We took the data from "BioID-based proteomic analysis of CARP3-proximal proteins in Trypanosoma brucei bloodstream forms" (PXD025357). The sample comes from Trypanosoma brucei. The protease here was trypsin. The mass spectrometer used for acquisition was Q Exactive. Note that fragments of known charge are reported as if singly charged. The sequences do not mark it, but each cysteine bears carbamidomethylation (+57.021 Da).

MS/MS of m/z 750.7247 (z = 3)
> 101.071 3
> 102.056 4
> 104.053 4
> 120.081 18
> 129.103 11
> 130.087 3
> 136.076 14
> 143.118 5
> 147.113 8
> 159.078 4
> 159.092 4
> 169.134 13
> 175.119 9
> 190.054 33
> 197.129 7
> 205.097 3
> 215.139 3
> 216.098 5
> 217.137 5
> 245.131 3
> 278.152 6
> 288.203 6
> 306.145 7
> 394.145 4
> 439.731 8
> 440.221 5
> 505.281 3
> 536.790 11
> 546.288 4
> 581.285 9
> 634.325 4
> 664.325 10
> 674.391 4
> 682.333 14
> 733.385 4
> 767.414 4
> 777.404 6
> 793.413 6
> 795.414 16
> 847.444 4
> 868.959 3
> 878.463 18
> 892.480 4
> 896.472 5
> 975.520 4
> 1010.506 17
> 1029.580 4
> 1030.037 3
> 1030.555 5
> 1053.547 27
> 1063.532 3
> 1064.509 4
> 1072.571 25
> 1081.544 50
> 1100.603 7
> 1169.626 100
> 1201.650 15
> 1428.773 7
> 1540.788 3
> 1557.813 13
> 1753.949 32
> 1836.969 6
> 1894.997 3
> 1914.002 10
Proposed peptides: {"RGGYFTLTNAPPELVEQVMK": "secure, 99%"}
PTMs: none
Calculated monoisotopic mass: 2249.1514 Da
Mass error: +0.4 ppm
Intensity explained: 61%
Bond coverage: 12 of 19
From protein: Alanine aminotransferase, putative (TB927.1.3950, Q4GYI2)
Precursor neutral mass: 2249.152 Da
Interpreted peaks:
> 101.071 3 <immonium Q>
> 102.056 4 <immonium E>
> 104.053 4 <immonium M>
> 120.081 18 <immonium F>
> 129.103 11 <y1-H2O>
> 130.087 3 <y1-NH3>
> 136.076 14 <immonium Y>
> 143.118 5 <unassigned>
> 147.113 8 <y1>
> 159.078 4 <unassigned>
> 159.092 4 <unassigned>
> 169.134 13 <unassigned>
> 175.119 9 <unassigned>
> 190.054 33 <unassigned>
> 197.129 7 <int(TL-H2O)>
> 205.097 3 <unassigned>
> 215.139 3 <int(TL)>
> 216.098 5 <int(TN)>
> 217.137 5 <unassigned>
> 245.131 3 <unassigned>
> 278.152 6 <y2>
> 288.203 6 <unassigned>
> 306.145 7 <unassigned>
> 394.145 4 <unassigned>
> 439.731 8 <b8-H2O 2+>
> 440.221 5 <b8-NH3 2+>
> 505.281 3 <y4>
> 536.790 11 <y9 2+>
> 546.288 4 <unassigned>
> 581.285 9 <b5>
> 634.325 4 <y5>
> 664.325 10 <b6-H2O>
> 674.391 4 <unassigned>
> 682.333 14 <b6>
> 733.385 4 <unassigned>
> 767.414 4 <unassigned>
> 777.404 6 <b7-H2O>
> 793.413 6 <unassigned>
> 795.414 16 <b7>
> 847.444 4 <unassigned>
> 868.959 3 <unassigned>
> 878.463 18 <unassigned>
> 892.480 4 <unassigned>
> 896.472 5 <b8>
> 975.520 4 <y8>
> 1010.506 17 <b9>
> 1029.580 4 <unassigned>
> 1030.037 3 <unassigned>
> 1030.555 5 <unassigned>
> 1053.547 27 <a10>
> 1063.532 3 <b10-H2O>
> 1064.509 4 <b10-NH3>
> 1072.571 25 <y9>
> 1081.544 50 <b10>
> 1100.603 7 <unassigned>
> 1169.626 100 <y10>
> 1201.650 15 <unassigned>
> 1428.773 7 <unassigned>
> 1540.788 3 <unassigned>
> 1557.813 13 <unassigned>
> 1753.949 32 <unassigned>
> 1836.969 6 <unassigned>
> 1894.997 3 <unassigned>
> 1914.002 10 <unassigned>